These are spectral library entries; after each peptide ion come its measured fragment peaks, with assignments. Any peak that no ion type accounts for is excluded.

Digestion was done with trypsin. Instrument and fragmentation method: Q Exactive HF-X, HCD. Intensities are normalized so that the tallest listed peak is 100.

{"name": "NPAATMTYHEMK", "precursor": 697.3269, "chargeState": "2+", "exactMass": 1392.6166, "mz_values": [110.07,129.10,130.09,136.08,141.10,147.12,169.10,184.11,195.08,212.11,240.14,265.13,266.12,278.16,283.14,337.16,341.19,354.18,389.19,407.20,437.22,438.21,455.23,520.74,544.27,556.26,591.78,631.30,640.30,669.31,688.32,688.82,707.33,808.37,939.42,1022.46,1040.47,1093.49,1111.51,1182.55], "intensity_values": [11,26,10,10,12,26,21,25,24,100,14,23,45,20,52,24,6,29,5,11,6,9,10,6,24,10,10,14,54,6,19,23,17,30,40,7,67,8,79,28], "ion": ["H immonium","y1-H2O","y1-NH3","Y immonium","internal PA-CO","y1","internal PA","a2","b2-NH3","b2","internal PAA","b3-H2O","b3-NH3","y2","b3","b4-NH3","internal PAAT","b4","y3-H2O","y3","b5-H2O","b5-NH3","b5","y8(2+)","y4","y9(2+)","y10(2+)","y11-H2O(2+)","y11(2+)","b7-H2O","precursor-H2O(2+)","precursor-NH3(2+)","y5","y6","y7","y8-H2O","y8","y9-H2O","y9","y10"]}
Confidence: firm

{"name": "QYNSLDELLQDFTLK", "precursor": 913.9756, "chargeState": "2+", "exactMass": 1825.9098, "mz_values": [101.07,120.08,147.11,264.14,275.10,292.13,361.25,389.15,476.18,508.32,623.35,734.38,751.40,864.49,904.97,977.58,1106.63,1221.64,1421.76,1535.82], "intensity_values": [36,28,30,90,34,32,41,67,42,54,47,42,77,61,71,47,54,100,34,36], "ion": ["a1","F immonium","y1","a2","b2-NH3","b2","y3","b3-NH3","b4-NH3","y4","y5","y6-NH3","y6","y7","precursor-H2O(2+)","y8","y9","y10","y12","y13"]}
Confidence: firm

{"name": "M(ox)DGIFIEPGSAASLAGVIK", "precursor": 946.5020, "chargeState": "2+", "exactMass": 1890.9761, "mz_values": [120.08,129.10,147.12,260.20,263.07,284.13,318.19,320.10,405.19,416.29,433.18,487.33,516.25,552.26,562.24,580.25,629.34,665.34,687.45,693.34,822.38,937.50,1070.64,1181.67,1199.68,1312.77,1459.83], "intensity_values": [10,15,7,5,42,19,6,37,53,7,37,7,5,10,8,22,7,8,6,9,8,6,100,10,43,23,29], "ion": ["F immonium","y1-H2O","y1","y2","b2","internal EPG","internal GIF","b3","a4","y4","b4","y5","b5-CH4SO","a5","b5-H2O","b5","b6-CH4SO","a6","y7","b6","b7","precursor-H2O(2+)","y12","y13-H2O","y13","y14","y15"]}
Confidence: good

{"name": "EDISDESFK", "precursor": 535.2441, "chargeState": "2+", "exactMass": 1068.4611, "mz_values": [102.06,120.08,129.10,130.09,147.12,173.13,183.12,201.13,203.07,217.09,227.07,229.12,235.11,245.08,276.17,277.16,294.19,314.10,316.16,332.11,340.16,356.67,358.17,381.22,413.21,419.15,427.19,445.20,492.25,510.26,607.28,625.29,694.31,712.33,807.40,825.41,940.44], "intensity_values": [6,4,11,6,14,3,1,10,3,10,20,1,1,27,2,1,13,3,1,6,7,1,1,16,2,4,6,1,6,19,1,27,7,100,1,18,5], "ion": ["a1","F immonium","y1-H2O","y1-NH3","y1","internal IS-CO","internal IS-H2O","internal IS","internal SD","a2","b2-H2O","internal DI","internal SF","b2","y2-H2O","y2-NH3","y2","internal SDE-H2O","internal DIS","internal SDE","b3-H2O","y6(2+)","b3","y3","y7(2+)","internal SDES","b4-H2O","b4","y4-H2O","y4","y5-H2O","y5","y6-H2O","y6","y7-H2O","y7","y8"]}
Confidence: firm

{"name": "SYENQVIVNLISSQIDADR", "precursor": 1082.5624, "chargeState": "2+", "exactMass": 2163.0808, "mz_values": [136.08,175.12,223.11,226.09,228.14,243.11,244.10,251.11,290.15,293.12,341.22,342.18,354.15,361.19,372.16,380.15,407.16,440.29,455.27,471.23,476.22,494.19,589.30,604.24,605.23,622.25,693.33,703.31,704.30,717.36,721.32,804.40,806.41,816.41,817.39,834.41,891.43,915.47,916.45,933.48,1004.51,1030.50,1117.60,1143.59,1160.61,1214.62,1231.64,1313.68,1330.72,1426.77,1443.80,1542.87,1670.92], "intensity_values": [7,33,25,10,5,22,7,19,10,5,4,19,8,35,17,16,5,4,6,8,27,14,18,10,26,39,7,20,29,13,43,29,4,8,16,18,100,4,8,11,64,4,31,7,15,7,85,6,89,6,96,26,4], "ion": ["Y immonium","y1","a2","internal EN-H2O","internal QV","internal NQ","internal EN","b2","y2","internal YE","internal QVI","internal NQV","internal ENQ-H2O","y3","internal ENQ","b3","internal YEN","internal QVIV","internal NQVI","internal ENQV","y4","b4","y5","b5-H2O","b5-NH3","b5","a6","b6-H2O","b6-NH3","y6","b6","y7","a7","b7-H2O","b7-NH3","b7","y8","b8-H2O","b8-NH3","b8","y9","b9-NH3","y10","b10-NH3","b10","y11-NH3","y11","y12-NH3","y12","y13-NH3","y13","y14","y15"]}
Confidence: firm